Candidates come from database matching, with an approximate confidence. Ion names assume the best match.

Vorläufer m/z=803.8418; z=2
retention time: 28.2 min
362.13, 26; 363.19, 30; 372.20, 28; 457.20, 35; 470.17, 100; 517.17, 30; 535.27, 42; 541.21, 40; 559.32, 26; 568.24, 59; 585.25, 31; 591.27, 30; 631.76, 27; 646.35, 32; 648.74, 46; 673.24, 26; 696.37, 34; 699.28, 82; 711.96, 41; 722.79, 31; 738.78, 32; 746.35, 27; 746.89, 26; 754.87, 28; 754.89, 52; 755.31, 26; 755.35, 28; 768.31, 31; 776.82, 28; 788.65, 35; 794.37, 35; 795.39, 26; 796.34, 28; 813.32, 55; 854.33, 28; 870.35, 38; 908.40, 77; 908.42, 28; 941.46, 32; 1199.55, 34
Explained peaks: 372.20 -> y(4)-H3PO4+; 470.17 -> y(4)+; 535.27 -> y(11)-H3PO4++; 541.21 -> y(5)+; 568.24 -> b(4)+; 696.37 -> y(8)-H3PO4+; 699.28 -> b(5)+; 794.37 -> y(8)+; 813.32 -> b(6)+; 870.35 -> b(7)+; 908.40 -> y(9)+; 941.46 -> y(10)-H3PO4+
Candidates:
  FYEQMNGPVAGAS[Phospho]R 0.99
Modifications: phosphorylation on S13; Calculated mass: 1605.6647 Da; Error: +2.7 ppm; Bonds covered: 6 of 13; Observed mass: 1605.669 Da; Order not fixed by the main ion series: F1-Q4, P8-V9, G11-R14

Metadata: This one is from Homo sapiens. The sample: strain: HEK293T; material: cell lysate; extract: TiO2 phosphopeptide enrichment. The proteins underwent trypsin digestion.